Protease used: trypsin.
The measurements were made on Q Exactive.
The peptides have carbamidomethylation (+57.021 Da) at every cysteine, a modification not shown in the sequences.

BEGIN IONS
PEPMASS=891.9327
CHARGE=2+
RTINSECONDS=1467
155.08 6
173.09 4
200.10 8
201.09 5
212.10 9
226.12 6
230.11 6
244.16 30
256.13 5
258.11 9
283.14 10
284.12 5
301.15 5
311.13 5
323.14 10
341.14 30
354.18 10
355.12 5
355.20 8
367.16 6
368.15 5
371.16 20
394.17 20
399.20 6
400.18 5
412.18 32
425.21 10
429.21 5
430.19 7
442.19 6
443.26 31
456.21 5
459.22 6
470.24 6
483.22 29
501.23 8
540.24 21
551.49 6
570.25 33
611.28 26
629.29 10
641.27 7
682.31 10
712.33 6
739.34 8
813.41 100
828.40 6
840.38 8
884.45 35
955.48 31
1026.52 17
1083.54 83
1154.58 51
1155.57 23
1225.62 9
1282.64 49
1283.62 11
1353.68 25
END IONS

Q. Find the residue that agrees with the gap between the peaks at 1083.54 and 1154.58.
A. The residue matching the gap of 71.04 is alanine (A), residue mass 71.04.

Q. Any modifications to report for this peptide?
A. Modifications to report: none.

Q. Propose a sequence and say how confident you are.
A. EGATAAGAAGAAAPSADAQPK - 99%

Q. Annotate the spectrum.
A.
813.41,y8
1083.54,y12
1154.58,y13
1282.64,y15
884.45,y9
570.25,PSADAQ internal
412.18,b5-H2O
955.48,y10
443.26,y4
244.16,y2
341.14,b4-H2O
483.22,b6-H2O
611.28,b8-H2O
1353.68,y16
540.24,b7-H2O
371.16,PSAD internal
1026.52,y11
629.29,b8
682.31,b9-H2O
258.11,b3
1225.62,y14
739.34,b10-H2O
501.23,b6
355.20,y3-NH3
200.10,AQ internal
430.19,b5
226.12,QP internal
442.19,PSADA internal
230.11,a3
155.08,AT-H2O internal
301.15,GATA internal
256.13,APS internal
173.09,AT internal

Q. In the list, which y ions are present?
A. y2, y4, y8, y9, y10, y11, y12, y13, y14, y15 and y16.